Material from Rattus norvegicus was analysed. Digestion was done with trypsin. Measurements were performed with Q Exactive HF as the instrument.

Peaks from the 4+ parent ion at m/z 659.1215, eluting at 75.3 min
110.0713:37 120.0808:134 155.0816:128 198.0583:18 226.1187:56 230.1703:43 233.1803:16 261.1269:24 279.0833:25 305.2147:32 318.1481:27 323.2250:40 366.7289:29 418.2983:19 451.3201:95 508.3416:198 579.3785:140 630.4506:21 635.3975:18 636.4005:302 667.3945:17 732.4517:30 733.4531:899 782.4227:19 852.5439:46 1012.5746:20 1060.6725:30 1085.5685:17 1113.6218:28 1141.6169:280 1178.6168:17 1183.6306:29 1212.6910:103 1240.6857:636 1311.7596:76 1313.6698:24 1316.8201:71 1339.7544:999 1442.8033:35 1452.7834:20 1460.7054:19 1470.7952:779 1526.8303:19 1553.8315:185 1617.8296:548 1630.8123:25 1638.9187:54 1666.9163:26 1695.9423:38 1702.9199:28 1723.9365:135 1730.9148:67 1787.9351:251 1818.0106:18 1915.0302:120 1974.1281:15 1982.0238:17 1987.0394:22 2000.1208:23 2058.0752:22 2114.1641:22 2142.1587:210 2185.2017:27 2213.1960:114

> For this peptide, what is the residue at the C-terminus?
That is lysine (K).

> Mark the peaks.
451.32 y1
508.34 y2
579.38 y3
636.40 y4
733.45 y5
852.54 b2
1012.57 b3
1141.62 b4
1240.69 b5
1339.75 b6
1470.80 b7
1617.83 b8
1730.91 b9
1787.94 b10
1452.78 b7-H2O
1553.83 b8-CH4SO
1666.92 b9-CH4SO
1723.94 b10-CH4SO
1113.62 a4
1212.69 a5
1311.76 a6
1442.80 a7
1702.92 a9
155.08 int PG
226.12 int PGA
261.13 int M(ox)I
279.08 int MM(ox)
318.15 int M(ox)IG
305.21 tag ion

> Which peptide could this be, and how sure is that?
1. (tmtpro)-K(tmtpro)DC(cam)EVVMM(ox)IGLPGAGK(tmtpro) (98%)

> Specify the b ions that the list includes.
b2, b3, b4, b5, b6, b7, b8, b9 and b10.